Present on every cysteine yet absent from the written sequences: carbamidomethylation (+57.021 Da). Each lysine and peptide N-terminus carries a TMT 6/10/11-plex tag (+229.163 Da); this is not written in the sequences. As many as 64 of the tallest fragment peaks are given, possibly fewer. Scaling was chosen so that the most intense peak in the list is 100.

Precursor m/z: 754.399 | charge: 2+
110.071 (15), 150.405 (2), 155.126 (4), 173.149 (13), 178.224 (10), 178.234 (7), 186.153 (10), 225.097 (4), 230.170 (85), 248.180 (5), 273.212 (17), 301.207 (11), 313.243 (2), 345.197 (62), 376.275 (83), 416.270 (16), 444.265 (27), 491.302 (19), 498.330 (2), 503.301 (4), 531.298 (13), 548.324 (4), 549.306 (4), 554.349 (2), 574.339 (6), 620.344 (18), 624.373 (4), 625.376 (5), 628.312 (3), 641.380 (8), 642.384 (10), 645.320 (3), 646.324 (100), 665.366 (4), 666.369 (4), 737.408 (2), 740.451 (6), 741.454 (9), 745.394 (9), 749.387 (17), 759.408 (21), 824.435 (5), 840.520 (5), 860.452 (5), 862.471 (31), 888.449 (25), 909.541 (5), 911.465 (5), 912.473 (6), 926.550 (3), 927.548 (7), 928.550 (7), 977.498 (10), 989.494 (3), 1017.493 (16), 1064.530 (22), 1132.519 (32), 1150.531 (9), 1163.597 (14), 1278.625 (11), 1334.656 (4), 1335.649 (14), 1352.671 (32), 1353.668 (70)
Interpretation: DVSDIEEDK (0.99)
Mods: only the fixed ones | Molecular formula: C58[13C]8H108N12[15N]2O25 | Calculated monoisotopic mass: 1506.7819 Da | Matched intensity: 64% | Organism: Rattus norvegicus | Neutral mass: 1506.783 Da
Fragment ions:
m/z 230.170: whole tag
m/z 345.197: b1
m/z 376.275: y1
m/z 416.270: a2
m/z 444.265: b2
m/z 491.302: y2
m/z 503.301: a3
m/z 531.298: b3
m/z 620.344: y3
m/z 628.312: b4-H2O
m/z 646.324: b4
m/z 745.394: precursor-H2O++
m/z 749.387: y4
m/z 759.408: b5
m/z 860.452: a6
m/z 862.471: y5
m/z 888.449: b6
m/z 977.498: y6
m/z 989.494: a7
m/z 1017.493: b7
m/z 1064.530: y7
m/z 1132.519: b8
m/z 1163.597: y8

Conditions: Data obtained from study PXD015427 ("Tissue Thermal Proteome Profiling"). Sample origin: Rattus norvegicus. Heated tissue or blood lysates processed with modified SP3, trypsin digestion, TMT10 labelling; shotgun LC-MS/MS on Q Exactive and Orbitrap Fusion Lumos. Digested with trypsin. Acquired with HCD fragmentation.